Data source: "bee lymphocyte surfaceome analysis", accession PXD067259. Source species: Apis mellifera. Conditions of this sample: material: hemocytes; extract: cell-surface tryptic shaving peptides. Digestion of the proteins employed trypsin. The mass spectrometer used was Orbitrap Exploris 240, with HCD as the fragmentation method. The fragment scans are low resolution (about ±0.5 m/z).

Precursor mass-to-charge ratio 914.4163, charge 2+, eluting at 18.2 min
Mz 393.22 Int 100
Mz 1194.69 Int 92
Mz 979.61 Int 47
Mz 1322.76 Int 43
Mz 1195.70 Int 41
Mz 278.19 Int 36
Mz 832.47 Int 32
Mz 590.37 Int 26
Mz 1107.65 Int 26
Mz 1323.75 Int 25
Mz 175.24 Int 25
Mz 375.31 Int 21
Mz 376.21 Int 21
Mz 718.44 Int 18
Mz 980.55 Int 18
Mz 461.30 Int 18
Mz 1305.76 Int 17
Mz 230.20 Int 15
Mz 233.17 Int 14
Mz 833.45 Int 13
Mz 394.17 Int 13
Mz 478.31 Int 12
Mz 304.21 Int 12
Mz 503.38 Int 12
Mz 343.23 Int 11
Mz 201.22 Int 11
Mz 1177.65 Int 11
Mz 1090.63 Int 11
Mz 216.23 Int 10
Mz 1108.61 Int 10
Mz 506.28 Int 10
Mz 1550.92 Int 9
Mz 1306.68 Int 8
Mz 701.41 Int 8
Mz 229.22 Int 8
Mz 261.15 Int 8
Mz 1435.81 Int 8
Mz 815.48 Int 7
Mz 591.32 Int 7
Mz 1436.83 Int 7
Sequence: YNDLQSQFNQSQAER [confident]
PTMs: none | Molecular formula: C76H114N24O29 | Calculated mass: 1826.8184 Da | Precursor mass error: -0.2 ppm | Intensity explained: 85% | Cleavages seen: 13 of 14 | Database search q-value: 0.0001 | Order not shown by the fragments: Y1-N2
Annotation:
Mz 393.22 Int 100 = b3
Mz 1194.69 Int 92 = y10
Mz 979.61 Int 47 = y8
Mz 1322.76 Int 43 = y11
Mz 1195.70 Int 41 = y10 M+1
Mz 278.19 Int 36 = b2
Mz 832.47 Int 32 = y7
Mz 590.37 Int 26 = y5
Mz 1107.65 Int 26 = y9
Mz 1323.75 Int 25 = y11 M+1
Mz 175.24 Int 25 = y1
Mz 375.31 Int 21 = y3
Mz 376.21 Int 21 = unassigned
Mz 718.44 Int 18 = y6
Mz 980.55 Int 18 = y8 M+1
Mz 461.30 Int 18 = unassigned
Mz 1305.76 Int 17 = y11-NH3
Mz 230.20 Int 15 = unassigned
Mz 233.17 Int 14 = unassigned
Mz 833.45 Int 13 = y7 M+1
Mz 394.17 Int 13 = b3 M+1
Mz 478.31 Int 12 = a4
Mz 304.21 Int 12 = y2
Mz 503.38 Int 12 = y4
Mz 343.23 Int 11 = unassigned
Mz 201.22 Int 11 = unassigned
Mz 1177.65 Int 11 = y10-NH3
Mz 1090.63 Int 11 = y9-NH3
Mz 216.23 Int 10 = unassigned
Mz 1108.61 Int 10 = y9 M+1
Mz 506.28 Int 10 = b4
Mz 1550.92 Int 9 = y13
Mz 1306.68 Int 8 = y11-NH3 M+1
Mz 701.41 Int 8 = y6-NH3
Mz 229.22 Int 8 = unassigned
Mz 261.15 Int 8 = b2-NH3
Mz 1435.81 Int 8 = unassigned
Mz 815.48 Int 7 = y7-NH3
Mz 591.32 Int 7 = y5 M+1
Mz 1436.83 Int 7 = unassigned